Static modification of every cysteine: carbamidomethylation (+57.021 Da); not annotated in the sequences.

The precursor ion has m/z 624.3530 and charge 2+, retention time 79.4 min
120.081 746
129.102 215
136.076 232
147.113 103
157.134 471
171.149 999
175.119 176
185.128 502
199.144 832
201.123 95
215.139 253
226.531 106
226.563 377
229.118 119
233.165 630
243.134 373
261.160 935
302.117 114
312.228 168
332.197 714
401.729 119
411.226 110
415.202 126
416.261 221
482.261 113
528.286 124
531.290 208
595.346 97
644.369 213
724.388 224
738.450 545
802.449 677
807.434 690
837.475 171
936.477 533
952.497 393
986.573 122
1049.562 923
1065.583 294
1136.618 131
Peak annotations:
136.08 imm. Y
171.15 a(2)
175.12 y(1)
199.14 b(2)
312.23 b(3)
416.26 y(3)
531.29 y(4)
644.37 y(5)
807.43 y(6)
936.48 y(7)
1049.56 y(8)
What it could be:
- VVLEYLDQLR, probability 50%
- VVLEYLDQIR, probability 50%
Neutral mass: 1246.691 Da

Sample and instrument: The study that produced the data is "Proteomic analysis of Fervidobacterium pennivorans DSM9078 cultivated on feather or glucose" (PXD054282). Origin (species): Fervidobacterium pennivorans DSM 9078. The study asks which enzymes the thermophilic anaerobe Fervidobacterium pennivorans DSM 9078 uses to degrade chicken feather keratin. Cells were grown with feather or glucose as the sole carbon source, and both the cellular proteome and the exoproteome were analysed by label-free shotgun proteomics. The digest was prepared with trypsin. Acquisition instrument: Orbitrap Exploris 480.